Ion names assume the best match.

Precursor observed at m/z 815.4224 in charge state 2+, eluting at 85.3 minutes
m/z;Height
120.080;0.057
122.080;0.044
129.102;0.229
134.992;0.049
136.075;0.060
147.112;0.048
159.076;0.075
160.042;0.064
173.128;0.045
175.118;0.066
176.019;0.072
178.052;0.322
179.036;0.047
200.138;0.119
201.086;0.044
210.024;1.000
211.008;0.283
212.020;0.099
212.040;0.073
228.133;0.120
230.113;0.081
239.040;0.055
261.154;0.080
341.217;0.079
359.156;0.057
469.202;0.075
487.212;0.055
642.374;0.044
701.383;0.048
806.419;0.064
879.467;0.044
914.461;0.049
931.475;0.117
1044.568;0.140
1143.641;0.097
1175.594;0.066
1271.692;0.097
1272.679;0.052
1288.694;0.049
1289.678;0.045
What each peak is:
147.112  y1 +K
261.154  y2 +N
931.475  y8
1044.568  y9 +L
1143.641  y10 +V
1271.692  y12 +GA
159.076  b2 +TG
230.113  b3 +A
359.156  b4 +E
487.212  b6 +GA
129.102  y1-H2O
914.461  y8-NH3
469.202  b6-H2O
806.419  precursor-H2O++
228.133  int(GAV)
341.217  int(GAVL)
Interpretation: TGAEGAVLDEAKNINK
Reliability: high, 99%
Calculated monoisotopic mass: 1628.8370 Da | Matched intensity: 34% | Residues whose order the peaks leave open: T1-G2, G5-A6, D9-I14

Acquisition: Organisms in this study: Homo sapiens and Mus musculus. The protease used was trypsin. Measured on Q Exactive.